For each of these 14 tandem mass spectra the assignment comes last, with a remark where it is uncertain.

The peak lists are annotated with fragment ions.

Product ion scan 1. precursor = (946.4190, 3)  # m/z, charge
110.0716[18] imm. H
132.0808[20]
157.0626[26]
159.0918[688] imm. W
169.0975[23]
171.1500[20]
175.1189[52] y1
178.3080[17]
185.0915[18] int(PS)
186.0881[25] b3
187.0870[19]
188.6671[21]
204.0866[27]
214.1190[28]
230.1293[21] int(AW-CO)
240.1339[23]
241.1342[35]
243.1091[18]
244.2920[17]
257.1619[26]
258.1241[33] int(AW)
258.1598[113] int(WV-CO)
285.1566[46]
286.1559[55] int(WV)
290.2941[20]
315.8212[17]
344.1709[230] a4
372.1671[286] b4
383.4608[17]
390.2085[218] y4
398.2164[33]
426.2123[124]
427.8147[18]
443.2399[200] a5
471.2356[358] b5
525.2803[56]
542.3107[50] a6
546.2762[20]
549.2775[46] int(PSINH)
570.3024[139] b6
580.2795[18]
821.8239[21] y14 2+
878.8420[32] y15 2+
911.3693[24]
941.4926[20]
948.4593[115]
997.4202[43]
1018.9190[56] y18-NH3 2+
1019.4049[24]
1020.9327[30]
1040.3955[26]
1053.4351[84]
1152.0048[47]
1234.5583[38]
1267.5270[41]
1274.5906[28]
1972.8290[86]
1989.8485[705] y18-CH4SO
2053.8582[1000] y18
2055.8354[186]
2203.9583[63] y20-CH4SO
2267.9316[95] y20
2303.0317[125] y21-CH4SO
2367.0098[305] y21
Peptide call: GGAWVVVDPSINHC(+57.02)GAVEM(+15.99)YC(+57.02)D(+14.02)GSAR [outside chance]; else GGAWVVVDPSINHC(+57.02)GAVE(+14.02)M(+15.99)YC(+57.02)DGSAR [outside chance]
The fragments leave the site open.
Neutral mass: 2836.235 Da

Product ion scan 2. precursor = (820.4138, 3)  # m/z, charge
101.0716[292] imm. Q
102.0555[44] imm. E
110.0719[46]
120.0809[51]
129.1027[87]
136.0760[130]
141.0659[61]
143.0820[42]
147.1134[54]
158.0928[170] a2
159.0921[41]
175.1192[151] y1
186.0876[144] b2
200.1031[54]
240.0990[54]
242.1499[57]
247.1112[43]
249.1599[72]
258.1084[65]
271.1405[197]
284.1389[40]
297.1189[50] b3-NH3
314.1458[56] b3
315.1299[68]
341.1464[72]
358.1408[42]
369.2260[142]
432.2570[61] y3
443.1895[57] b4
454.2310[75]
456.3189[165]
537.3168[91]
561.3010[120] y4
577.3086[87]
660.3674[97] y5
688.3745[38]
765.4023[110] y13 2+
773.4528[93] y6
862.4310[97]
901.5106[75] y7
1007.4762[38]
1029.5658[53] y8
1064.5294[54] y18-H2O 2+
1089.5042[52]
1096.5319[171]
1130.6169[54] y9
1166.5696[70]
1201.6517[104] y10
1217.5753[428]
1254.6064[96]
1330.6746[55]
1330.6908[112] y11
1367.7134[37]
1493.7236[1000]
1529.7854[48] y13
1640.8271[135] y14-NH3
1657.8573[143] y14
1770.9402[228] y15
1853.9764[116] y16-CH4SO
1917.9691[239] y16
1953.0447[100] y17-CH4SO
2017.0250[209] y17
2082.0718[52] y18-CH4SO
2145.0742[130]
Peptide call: NAQQ(+0.98)VM(+15.99)LQAQEATQQLVEKER [uncertain]; else NAQ(+0.98)QVM(+15.99)LQAQEATQQLVEKER [outside chance]; else NAQQVM(+15.99)LQAQEATQQLVEKER with an M+1 precursor [outside chance]
Protein match: Kinesin-like protein (Tb10.61.1750, Q388B7); Neutral mass: 2458.220 Da

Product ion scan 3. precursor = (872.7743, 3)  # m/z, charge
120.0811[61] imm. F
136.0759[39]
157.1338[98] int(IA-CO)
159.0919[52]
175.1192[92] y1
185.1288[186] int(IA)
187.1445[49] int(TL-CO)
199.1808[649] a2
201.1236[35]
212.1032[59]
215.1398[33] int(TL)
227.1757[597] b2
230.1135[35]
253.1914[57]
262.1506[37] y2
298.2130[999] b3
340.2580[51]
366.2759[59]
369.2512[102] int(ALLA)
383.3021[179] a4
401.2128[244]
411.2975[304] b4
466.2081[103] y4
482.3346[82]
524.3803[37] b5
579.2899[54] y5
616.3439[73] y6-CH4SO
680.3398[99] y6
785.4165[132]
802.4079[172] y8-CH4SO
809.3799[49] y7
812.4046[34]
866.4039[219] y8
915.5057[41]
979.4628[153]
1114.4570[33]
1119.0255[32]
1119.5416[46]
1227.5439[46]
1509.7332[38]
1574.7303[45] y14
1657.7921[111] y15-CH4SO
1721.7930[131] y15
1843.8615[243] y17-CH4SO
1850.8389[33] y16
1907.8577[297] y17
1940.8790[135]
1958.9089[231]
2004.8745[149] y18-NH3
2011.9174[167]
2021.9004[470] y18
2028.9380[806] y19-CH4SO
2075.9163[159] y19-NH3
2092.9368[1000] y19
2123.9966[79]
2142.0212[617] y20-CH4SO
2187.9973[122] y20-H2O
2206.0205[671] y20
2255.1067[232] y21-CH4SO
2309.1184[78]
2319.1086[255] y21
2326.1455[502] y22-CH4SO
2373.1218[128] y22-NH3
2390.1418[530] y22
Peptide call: LIALLANGEFH(+57.02)SGEQLGETLGM(+15.99)SR [uncertain]; else LIALLANGEFHSGE(+57.02)QLGETLGM(+15.99)SR [outside chance]
The fragments leave the site open.
Neutral mass: 2615.301 Da

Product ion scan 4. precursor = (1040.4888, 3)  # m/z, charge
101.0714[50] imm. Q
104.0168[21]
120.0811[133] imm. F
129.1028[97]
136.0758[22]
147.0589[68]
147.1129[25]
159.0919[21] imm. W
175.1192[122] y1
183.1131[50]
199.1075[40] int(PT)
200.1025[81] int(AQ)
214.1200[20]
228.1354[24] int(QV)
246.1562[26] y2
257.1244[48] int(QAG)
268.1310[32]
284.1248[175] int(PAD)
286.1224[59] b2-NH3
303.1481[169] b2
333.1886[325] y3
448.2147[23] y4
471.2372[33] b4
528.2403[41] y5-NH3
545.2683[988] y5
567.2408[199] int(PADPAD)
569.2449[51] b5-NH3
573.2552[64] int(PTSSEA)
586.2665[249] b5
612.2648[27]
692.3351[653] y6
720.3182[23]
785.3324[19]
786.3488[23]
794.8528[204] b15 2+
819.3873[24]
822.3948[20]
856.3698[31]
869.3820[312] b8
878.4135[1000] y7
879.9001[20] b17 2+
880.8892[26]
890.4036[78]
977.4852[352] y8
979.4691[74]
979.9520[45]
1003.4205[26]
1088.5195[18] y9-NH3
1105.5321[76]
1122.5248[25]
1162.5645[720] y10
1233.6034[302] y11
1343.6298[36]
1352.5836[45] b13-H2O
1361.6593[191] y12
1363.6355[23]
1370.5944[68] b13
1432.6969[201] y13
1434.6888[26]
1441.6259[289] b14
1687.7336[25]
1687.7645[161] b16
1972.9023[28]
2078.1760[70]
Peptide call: C(+57.02)K(+14.02)PADPADPTSSEAFVAQAGQVWFPDSAR [probable]
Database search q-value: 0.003; Protein match: Acetyl-CoA carboxylase, putative (Tb08.10K10.720, Q57YR7); Neutral mass: 3118.445 Da; Residues whose order the peaks leave open: C1-K2, P3-A4, P6-D8, P9-E13, G20-Q21

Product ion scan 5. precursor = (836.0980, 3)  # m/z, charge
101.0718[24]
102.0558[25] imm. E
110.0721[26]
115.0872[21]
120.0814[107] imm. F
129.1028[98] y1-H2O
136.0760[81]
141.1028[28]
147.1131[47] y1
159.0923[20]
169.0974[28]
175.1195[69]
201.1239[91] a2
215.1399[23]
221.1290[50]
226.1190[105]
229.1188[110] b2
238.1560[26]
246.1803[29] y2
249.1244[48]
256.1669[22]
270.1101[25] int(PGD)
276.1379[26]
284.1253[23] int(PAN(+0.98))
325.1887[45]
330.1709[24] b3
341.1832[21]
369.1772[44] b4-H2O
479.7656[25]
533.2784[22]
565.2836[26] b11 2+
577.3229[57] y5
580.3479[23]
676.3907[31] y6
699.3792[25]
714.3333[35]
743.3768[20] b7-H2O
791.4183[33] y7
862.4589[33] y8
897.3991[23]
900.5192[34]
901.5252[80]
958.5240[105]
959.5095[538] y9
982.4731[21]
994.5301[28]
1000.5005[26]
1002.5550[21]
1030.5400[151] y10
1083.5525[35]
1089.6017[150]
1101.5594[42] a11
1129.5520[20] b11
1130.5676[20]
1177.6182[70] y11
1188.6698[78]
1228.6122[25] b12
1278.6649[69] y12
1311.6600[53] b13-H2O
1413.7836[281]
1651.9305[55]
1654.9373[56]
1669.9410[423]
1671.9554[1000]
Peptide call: VETGVM(+15.99)KPGDVVTFAPAN(+0.98)VTTEVK [probable]
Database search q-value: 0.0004; Neutral mass: 2505.272 Da; Residues whose order the peaks leave open: V1-E2, G4-V11, T20-E22

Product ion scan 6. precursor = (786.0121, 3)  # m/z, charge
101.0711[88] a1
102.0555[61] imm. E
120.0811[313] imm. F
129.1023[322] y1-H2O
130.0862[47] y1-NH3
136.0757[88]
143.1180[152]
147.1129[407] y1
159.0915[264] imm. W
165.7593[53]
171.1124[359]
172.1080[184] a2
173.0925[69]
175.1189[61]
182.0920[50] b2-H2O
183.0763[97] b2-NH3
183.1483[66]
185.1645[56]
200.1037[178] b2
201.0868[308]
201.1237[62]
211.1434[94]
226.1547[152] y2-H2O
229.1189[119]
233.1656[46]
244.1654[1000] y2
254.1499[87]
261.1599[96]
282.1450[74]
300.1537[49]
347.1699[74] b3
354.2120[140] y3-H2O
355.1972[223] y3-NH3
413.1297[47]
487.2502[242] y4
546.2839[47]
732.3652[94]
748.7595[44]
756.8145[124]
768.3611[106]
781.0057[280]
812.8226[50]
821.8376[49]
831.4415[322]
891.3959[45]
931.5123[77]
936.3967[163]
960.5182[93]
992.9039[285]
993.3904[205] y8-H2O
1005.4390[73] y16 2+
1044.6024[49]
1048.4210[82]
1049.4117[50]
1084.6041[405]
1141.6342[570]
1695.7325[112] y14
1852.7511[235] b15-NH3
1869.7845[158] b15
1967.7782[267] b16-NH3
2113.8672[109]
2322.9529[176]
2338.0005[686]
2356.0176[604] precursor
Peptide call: QAFWQPLC(+57.02)QVSEELDDQPK with a calcium ion in place of two protons (+37.947 Da) (unlocalised) [uncertain]
Neutral mass: 2355.014 Da

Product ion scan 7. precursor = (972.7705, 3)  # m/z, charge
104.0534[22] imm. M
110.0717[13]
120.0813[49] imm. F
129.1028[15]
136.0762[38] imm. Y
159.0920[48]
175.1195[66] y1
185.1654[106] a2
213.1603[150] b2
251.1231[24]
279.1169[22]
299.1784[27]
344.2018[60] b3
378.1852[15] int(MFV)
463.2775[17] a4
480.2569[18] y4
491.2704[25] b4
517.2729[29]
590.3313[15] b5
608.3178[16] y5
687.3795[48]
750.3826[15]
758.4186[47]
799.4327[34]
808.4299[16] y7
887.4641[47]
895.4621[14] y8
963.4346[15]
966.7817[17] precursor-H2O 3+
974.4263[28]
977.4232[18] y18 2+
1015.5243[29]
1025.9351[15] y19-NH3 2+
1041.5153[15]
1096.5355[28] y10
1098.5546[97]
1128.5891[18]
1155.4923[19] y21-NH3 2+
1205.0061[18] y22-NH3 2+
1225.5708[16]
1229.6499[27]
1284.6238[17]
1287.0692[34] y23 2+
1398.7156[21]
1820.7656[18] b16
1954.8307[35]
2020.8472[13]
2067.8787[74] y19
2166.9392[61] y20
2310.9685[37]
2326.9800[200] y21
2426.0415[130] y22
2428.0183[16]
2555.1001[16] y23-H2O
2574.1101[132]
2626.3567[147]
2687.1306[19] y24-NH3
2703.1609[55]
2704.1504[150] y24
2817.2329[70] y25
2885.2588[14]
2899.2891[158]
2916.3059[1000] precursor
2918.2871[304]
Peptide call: VLMFVC(+57.02)VNPASYNASESNSSLQFASR with a calcium ion in place of two protons (+37.947 Da) (unlocalised) [probable]
Protein match: Kinesin-like protein (Tb10.61.1750, Q388B7); Neutral mass: 2915.290 Da

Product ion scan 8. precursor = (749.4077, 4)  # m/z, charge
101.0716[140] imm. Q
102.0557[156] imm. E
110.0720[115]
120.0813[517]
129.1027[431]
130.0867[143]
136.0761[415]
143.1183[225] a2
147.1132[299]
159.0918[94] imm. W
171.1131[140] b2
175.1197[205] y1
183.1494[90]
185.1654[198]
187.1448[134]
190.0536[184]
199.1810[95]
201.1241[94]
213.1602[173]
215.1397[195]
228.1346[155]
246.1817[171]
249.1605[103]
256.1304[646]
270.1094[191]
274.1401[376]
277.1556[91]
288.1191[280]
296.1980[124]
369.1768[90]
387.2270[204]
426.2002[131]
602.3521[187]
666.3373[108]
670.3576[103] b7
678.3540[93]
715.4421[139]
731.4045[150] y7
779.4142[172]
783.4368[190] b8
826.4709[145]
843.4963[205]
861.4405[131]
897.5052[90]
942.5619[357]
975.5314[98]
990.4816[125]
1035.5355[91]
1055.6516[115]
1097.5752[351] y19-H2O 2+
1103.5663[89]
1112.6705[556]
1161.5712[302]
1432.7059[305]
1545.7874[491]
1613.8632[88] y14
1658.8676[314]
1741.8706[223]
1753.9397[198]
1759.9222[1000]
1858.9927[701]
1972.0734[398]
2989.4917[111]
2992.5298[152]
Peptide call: GIDKQGALLLEQDGIIK(+57.02)PWMGGEISLR [outside chance]; else GIDKQGALLLEQDGIIKPWM(+57.02)GGEISLR [outside chance]
The fragments leave the site open.
Neutral mass: 2993.602 Da

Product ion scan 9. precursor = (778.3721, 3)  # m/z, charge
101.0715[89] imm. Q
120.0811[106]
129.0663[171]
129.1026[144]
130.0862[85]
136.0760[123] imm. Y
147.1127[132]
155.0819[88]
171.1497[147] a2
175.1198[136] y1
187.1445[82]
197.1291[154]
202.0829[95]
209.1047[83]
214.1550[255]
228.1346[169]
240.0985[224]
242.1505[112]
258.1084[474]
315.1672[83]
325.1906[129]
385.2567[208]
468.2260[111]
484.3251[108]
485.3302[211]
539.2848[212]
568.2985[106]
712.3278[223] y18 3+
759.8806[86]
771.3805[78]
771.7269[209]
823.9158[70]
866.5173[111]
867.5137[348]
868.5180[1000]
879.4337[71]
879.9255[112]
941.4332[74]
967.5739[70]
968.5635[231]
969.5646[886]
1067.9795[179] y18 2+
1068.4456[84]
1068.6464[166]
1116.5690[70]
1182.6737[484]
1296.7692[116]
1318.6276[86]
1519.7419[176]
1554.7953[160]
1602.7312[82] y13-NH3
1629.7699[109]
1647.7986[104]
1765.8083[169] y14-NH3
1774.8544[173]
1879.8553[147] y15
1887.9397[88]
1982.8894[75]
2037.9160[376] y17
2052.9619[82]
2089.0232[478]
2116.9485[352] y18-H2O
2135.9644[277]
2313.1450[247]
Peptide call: VVPGTN(-17.03)YNLEIQC(+57.02)GMIDDRR [outside chance]; else VVPGTNYN(-17.03)LEIQC(+57.02)GMIDDRR [outside chance]
The fragments leave the site open.
Neutral mass: 2332.094 Da

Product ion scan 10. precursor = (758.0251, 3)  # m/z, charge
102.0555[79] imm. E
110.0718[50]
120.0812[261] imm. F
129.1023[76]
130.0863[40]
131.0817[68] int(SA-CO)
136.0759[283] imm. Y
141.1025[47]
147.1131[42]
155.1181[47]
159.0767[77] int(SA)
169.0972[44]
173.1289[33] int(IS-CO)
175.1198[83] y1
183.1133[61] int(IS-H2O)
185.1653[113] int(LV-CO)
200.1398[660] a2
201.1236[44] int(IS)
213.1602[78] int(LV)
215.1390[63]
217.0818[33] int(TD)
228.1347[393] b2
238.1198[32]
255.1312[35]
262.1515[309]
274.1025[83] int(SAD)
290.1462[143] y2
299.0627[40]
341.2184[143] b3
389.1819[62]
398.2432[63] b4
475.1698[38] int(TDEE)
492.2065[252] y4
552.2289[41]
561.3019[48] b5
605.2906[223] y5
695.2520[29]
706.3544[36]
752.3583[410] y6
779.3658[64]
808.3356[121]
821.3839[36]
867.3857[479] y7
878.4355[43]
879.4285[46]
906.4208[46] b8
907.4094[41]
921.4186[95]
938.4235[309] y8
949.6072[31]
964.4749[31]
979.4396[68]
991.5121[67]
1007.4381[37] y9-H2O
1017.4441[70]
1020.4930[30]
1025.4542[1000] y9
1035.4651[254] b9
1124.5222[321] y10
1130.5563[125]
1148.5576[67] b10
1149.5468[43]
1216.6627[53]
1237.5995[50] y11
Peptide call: NILGYTDEELVSADFISDS(+27.99)R [uncertain]; else NILGYTDEELVSADFIS(+27.99)DSR [uncertain]
The fragments leave the site open.
Protein match: Glyceraldehyde-3-phosphate dehydrogenase, glycosomal (P22512); Neutral mass: 2271.053 Da

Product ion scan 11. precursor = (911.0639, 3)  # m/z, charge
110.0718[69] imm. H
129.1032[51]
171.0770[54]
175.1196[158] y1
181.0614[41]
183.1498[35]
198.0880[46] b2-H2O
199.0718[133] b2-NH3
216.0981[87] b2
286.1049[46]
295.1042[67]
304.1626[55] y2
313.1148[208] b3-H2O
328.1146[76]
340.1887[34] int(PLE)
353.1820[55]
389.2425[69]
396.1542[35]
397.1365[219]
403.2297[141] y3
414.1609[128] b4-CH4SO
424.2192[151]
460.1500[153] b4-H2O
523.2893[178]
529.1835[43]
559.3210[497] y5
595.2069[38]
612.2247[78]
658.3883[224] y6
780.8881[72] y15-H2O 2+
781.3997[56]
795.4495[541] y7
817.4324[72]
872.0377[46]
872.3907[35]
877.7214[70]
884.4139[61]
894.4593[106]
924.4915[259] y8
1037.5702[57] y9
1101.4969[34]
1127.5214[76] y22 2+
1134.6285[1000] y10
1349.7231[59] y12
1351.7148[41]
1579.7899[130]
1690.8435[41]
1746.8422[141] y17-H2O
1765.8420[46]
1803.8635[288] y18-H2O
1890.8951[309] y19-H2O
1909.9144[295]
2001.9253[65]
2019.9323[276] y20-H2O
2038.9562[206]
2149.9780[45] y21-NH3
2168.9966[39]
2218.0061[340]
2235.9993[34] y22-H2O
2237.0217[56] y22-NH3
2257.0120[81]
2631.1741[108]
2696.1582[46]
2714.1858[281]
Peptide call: QSN(+0.98)M(+15.99)SEESGGEGGDTNPLEHVGVVER [outside chance]; else QSNM(+15.99)SEESGGEGGDTNPLEHVGVVER with an M+1 precursor [outside chance]; else QSNM(+15.99)SEESGGEGGDTN(+0.98)PLEHVGVVER [outside chance]
Neutral mass: 2730.170 Da

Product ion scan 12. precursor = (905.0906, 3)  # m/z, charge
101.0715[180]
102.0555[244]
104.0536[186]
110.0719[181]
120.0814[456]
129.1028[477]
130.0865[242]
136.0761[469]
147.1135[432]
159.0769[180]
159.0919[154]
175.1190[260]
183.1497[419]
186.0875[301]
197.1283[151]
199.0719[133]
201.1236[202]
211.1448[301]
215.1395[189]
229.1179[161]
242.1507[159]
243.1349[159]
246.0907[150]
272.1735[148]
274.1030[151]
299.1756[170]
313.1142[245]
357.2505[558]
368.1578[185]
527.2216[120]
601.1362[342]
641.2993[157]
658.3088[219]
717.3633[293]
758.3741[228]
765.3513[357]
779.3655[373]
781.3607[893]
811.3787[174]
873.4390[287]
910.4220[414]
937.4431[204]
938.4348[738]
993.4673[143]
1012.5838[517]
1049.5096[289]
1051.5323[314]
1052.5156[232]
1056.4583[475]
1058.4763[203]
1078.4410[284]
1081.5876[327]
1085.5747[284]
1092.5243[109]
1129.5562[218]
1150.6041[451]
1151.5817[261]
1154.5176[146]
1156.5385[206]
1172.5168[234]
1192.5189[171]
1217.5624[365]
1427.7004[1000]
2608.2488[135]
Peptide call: none found
Neutral mass: 2712.250 Da

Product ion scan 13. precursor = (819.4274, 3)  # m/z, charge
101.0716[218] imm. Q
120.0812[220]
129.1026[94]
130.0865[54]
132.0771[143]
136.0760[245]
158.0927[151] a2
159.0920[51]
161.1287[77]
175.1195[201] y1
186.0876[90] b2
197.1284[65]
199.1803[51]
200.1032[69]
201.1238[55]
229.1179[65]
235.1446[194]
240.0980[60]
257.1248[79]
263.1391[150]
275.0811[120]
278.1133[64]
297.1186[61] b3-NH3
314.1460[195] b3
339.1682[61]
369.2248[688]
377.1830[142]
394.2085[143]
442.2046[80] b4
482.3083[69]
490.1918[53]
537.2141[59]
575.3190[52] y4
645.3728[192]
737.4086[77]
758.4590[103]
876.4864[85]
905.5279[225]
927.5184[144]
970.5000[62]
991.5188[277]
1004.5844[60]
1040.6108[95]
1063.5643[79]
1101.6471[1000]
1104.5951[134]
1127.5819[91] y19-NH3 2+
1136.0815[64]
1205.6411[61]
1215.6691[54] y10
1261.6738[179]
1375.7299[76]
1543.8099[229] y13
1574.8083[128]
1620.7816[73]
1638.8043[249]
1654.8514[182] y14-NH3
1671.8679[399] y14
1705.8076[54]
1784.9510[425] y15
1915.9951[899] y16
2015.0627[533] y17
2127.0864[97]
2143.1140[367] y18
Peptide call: NAQQVMLQAQEATQQLVE(+14.02)KER [outside chance]; else NAQQVMLQAQEATQQLVEKE(+14.02)R [outside chance]; else NAQQVMLQAQEATQQLVEK(+14.02)ER [outside chance]
The fragments leave the site open.
Protein match: Kinesin-like protein (Tb10.61.1750, Q388B7); Neutral mass: 2455.260 Da

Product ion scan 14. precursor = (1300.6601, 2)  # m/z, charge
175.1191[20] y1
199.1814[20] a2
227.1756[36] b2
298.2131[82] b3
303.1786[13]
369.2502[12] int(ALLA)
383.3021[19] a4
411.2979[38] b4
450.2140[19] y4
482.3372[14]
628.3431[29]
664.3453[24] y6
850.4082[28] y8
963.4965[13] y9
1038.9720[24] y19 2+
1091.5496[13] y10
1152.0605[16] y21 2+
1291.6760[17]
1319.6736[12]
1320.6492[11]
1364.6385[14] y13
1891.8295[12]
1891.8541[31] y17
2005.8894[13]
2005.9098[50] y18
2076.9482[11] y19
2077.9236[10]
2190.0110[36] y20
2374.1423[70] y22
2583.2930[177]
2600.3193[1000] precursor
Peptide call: LIALLANGEFH(+57.02)SGEQLGETLGMSR [favoured]; else LIALLANGE(+57.02)FHSGEQLGETLGMSR [outside chance]
The fragments leave the site open.
Neutral mass: 2599.306 Da

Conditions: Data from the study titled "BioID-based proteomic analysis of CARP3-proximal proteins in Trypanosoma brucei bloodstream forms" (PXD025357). Taxon: Trypanosoma brucei. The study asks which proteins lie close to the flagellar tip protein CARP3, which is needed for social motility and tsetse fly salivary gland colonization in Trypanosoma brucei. The proteins were cleaved with trypsin. MS/MS acquired on Q Exactive. The peak lists were processed by MaxQuant, which moves fragments of known charge to their 1+ m/z.